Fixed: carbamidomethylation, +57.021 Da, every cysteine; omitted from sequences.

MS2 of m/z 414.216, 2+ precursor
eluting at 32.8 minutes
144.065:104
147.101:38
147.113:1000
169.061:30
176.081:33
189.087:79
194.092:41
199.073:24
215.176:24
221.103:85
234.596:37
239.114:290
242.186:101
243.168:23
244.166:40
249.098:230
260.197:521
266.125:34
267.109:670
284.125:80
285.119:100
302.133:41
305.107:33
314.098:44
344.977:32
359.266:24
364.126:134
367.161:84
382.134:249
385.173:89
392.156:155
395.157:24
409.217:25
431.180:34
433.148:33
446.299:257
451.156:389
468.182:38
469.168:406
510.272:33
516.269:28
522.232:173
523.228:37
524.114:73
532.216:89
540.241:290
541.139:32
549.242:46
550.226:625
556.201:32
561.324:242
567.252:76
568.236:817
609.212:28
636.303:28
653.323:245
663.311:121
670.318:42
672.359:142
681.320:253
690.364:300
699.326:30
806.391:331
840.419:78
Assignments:
y1	147.113
y2	260.197
y3	359.266
y4	446.299
y5	561.324
y6	690.364
b2	267.109
b3	382.134
b4	469.168
b5	568.236
b6	681.320
y2-18	242.186
y2-17	243.168
y6-18	672.359
b2-18	249.098
b3-18	364.126
b4-18	451.156
b5-18	550.226
b6-18	663.311
a2	239.114
a5	540.241
a6	653.323
N(+0.98)SV-18 internal	284.125
N(+0.98)SV internal	302.133
EN(+0.98)SV internal	431.180
Interpretation: HEN(+0.98)SVLK
How sure: 99%
Other contenders: nothing close
Molecular formula: C35H58N10O13
Monoisotopic mass: 826.4185 Da
Intensity explained: 76%
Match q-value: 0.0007
Precursor neutral mass: 826.417 Da
Order not shown by the fragments: none

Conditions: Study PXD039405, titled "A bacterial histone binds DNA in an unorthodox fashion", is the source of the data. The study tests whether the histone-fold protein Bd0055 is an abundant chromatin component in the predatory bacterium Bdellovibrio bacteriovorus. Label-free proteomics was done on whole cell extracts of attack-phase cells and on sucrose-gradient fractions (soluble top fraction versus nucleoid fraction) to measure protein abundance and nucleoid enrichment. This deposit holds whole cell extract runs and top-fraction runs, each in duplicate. Recorded for this sample: organism: Bdellovibrio bacteriovorus; material: cells; extract: whole cell extract; method: Q Exactive, HCD, 120 min gradient. Proteolysis was carried out with trypsin. Fragmentation technique: HCD.